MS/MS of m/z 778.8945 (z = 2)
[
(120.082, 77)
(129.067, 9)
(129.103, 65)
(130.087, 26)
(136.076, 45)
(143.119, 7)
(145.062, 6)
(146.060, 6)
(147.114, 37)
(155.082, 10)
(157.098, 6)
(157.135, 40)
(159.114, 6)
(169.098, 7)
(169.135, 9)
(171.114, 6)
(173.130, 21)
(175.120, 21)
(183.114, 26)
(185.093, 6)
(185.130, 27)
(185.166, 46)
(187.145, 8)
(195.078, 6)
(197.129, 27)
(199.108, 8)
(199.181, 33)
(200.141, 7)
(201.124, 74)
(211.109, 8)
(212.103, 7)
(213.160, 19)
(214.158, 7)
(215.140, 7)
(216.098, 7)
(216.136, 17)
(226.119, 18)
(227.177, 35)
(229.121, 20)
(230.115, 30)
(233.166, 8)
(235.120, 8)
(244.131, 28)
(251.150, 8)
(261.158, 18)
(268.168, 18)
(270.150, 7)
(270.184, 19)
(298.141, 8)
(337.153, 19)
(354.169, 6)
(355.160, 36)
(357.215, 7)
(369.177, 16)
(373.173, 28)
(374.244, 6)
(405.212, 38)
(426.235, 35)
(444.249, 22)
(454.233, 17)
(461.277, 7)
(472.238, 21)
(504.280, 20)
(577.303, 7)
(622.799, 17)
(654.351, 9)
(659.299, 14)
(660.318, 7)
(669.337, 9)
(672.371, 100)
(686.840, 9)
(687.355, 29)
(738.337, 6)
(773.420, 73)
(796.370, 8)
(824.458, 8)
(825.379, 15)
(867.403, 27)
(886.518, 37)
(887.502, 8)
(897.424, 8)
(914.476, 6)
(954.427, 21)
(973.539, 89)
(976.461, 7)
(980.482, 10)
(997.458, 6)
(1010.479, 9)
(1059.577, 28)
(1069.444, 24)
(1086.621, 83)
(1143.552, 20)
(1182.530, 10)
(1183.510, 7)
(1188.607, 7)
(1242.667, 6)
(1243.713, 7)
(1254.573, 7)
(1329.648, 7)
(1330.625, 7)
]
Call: AITQYIAHFYSDK
Confidence: 0.99
Molecular formula: C73H105N17O21
Theoretical neutral mass: 1555.7671 Da
Mass error: +4.7 ppm
Bonds covered: 7 of 12
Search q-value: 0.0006
Protein's organism: Arabidopsis thaliana
Measured neutral mass: 1555.774 Da
Order not shown by the fragments: A1-I2, T3-Q4, F9-D12
Matched peaks: 147.114 y1 | 659.299 y5 | 796.370 y6 | 867.403 y7 | 980.482 y8 | 1143.552 y9 | 686.840 y11^2 | 185.130 b2 | 577.303 b5 | 129.103 y1-H2O | 130.087 y1-NH3 | 244.131 y2-H2O | 1254.573 y10-NH3 | 268.168 b3-H2O | 672.371 b6-H2O | 157.135 a2 | 120.082 immonium F | 136.076 immonium Y

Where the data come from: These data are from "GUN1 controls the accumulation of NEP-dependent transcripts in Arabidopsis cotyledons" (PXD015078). Organism of origin: Arabidopsis thaliana. Conditions of this sample: strain: Col-0; genotype: wild type; material: seedlings (cotyledons); treatment: lincomycin; time: 6 days after sowing; extract: soluble protein fraction. Digestion enzyme: trypsin. The spectra were recorded on Q Exactive.